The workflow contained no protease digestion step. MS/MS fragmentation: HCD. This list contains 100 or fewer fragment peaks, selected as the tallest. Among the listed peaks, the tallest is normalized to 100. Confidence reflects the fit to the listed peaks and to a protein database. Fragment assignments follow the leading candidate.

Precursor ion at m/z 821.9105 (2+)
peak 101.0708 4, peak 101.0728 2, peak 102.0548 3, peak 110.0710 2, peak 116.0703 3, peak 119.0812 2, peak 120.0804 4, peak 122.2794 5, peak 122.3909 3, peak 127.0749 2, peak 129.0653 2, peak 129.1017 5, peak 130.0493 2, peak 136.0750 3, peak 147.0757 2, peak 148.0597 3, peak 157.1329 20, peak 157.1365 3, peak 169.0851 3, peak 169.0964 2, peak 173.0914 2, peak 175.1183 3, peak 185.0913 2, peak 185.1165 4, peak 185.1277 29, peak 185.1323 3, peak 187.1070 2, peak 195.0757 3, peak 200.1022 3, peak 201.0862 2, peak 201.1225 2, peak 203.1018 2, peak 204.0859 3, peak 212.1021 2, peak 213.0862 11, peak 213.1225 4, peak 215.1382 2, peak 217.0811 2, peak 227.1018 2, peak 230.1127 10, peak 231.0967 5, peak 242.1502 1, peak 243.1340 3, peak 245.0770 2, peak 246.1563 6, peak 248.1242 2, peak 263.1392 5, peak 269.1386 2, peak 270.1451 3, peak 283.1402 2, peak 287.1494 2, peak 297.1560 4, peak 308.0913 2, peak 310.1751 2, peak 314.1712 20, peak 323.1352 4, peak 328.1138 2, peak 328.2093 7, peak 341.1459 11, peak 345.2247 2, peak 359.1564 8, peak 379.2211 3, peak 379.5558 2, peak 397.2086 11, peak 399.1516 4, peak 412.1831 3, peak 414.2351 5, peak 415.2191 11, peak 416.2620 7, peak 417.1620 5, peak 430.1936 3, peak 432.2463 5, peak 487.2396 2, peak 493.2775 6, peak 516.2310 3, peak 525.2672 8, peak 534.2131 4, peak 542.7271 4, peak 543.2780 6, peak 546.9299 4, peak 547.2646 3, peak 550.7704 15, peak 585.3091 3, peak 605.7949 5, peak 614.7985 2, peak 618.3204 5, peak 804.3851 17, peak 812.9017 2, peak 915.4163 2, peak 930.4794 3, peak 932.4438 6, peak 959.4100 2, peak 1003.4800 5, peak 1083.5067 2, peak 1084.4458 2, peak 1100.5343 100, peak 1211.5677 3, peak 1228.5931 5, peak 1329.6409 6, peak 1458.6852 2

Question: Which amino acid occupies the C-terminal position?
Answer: Arginine, written R.

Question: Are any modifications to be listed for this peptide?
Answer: Negative.

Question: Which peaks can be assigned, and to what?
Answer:
- y1, 175.12
- y2, 246.16
- y3, 345.22
- y4, 416.26
- y6, 618.32
- y8, 804.39
- y9, 932.44
- y10, 1003.48
- y11, 1100.53
- y11(2+), 550.77
- y12, 1228.59
- y12(2+), 614.80
- y13, 1329.64
- y14, 1458.69
- b2, 185.13
- b3, 314.17
- b4, 415.22
- b5, 543.28
- y9-17, 915.42
- y11-17, 1083.51
- y12-17, 1211.57
- y12-18(2+), 605.79
- b4-18, 397.21
- b5-18, 525.27
- a2, 157.13
- precursor-18(2+), 812.90
- int. PA, 169.10
- int. AQ, 200.10
- int. ET-28, 203.10
- int. TQ-18, 212.10
- int. ET-18, 213.09
- int. IE-28, 215.14
- int. ES, 217.08
- int. TQ, 230.11
- int. ET, 231.10
- int. AVA, 242.15
- int. IE, 243.13
- int. QPA, 297.16
- int. ETQ-18, 341.15
- int. ETQ, 359.16
- imm Q, 101.07
- imm E, 102.05

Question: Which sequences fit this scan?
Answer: AIETQPAQGESDAVAR [99%]

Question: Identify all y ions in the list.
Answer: y1, y2, y3, y4, y6, y8, y9, y10, y11, y12, y13 and y14.

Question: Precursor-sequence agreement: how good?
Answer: The computed m/z is 821.9052; the error is therefore +6.5 ppm.

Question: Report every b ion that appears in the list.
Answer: b2, b3, b4 and b5.

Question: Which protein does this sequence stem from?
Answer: Microtubule-associated protein 6 (Map6, Q7TSJ2), residues 62 to 77.